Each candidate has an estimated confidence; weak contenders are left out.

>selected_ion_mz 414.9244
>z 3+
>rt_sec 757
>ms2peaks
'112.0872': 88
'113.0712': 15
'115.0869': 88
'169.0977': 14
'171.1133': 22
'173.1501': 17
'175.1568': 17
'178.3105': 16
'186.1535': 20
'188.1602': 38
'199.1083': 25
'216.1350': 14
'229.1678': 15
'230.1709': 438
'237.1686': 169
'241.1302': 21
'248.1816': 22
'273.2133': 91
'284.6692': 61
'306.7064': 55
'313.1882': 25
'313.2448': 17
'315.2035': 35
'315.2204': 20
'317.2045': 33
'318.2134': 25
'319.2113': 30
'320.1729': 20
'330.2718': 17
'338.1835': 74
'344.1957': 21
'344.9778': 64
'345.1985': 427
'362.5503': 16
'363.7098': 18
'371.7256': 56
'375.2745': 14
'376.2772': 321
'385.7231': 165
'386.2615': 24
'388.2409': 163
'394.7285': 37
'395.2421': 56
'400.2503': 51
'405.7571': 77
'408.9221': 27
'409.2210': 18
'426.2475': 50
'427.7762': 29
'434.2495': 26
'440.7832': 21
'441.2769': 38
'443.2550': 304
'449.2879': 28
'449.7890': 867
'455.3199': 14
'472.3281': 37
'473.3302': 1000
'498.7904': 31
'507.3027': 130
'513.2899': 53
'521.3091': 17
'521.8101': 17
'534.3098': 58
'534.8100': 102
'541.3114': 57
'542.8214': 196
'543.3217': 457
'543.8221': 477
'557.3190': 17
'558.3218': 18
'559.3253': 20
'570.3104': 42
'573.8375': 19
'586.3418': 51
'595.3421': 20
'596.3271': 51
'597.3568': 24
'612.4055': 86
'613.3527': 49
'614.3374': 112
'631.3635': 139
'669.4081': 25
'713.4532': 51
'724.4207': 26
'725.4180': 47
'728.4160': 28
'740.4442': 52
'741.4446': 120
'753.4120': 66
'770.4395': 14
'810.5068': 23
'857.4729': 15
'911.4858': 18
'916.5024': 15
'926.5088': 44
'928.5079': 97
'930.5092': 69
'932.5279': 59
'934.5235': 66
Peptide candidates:
* (+229.16)-DAPTRPK(+229.16) (very strong)
PTMs: a TMT 6/10/11-plex tag on the N-terminus and a TMT 6/10/11-plex tag on K7
Elemental formula: C49[13C]8H97N13[15N]2O15
Bonds covered: 5 of 6
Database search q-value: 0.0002
Order taken from the database: A2-P3
Marked peaks: 112.0872: imm(R-NH3); 169.0977: int. AP; 171.1133: int. PT-CO; 199.1083: int. PT; 230.1709: cleaved tag; 237.1686: y2++; 306.7064: y3-NH3++; 315.2204: y3++; 317.2045: a1; 345.1985: b1; 376.2772: y1; 385.7231: b5++; 388.2409: a2; 405.7571: y5-NH3++; 408.9221: prec-H2O+++; 426.2475: int. APTR; 434.2495: b6++; 440.7832: y6-H2O++; 441.2769: y6-NH3++; 449.7890: y6++; 455.3199: y2-H2O; 473.3302: y2; 513.2899: b3; 586.3418: a4; 596.3271: b4-H2O; 612.4055: y3-NH3; 614.3374: b4; 713.4532: y4-NH3; 753.4120: b5-NH3; 770.4395: b5; 810.5068: y5-NH3

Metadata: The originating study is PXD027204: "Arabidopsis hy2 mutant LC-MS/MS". Source species: Arabidopsis thaliana. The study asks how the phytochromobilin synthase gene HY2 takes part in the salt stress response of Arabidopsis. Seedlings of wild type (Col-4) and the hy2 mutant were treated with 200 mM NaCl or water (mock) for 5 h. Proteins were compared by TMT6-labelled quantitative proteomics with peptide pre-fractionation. The sample: strain: Col-4; material: seedlings; genotype: wild type; medium: half-strength Murashige and Skoog, 1% sucrose, agar; fraction: 5. Proteolysis: trypsin. Precursors were fragmented using HCD; instrument: Orbitrap Fusion Lumos.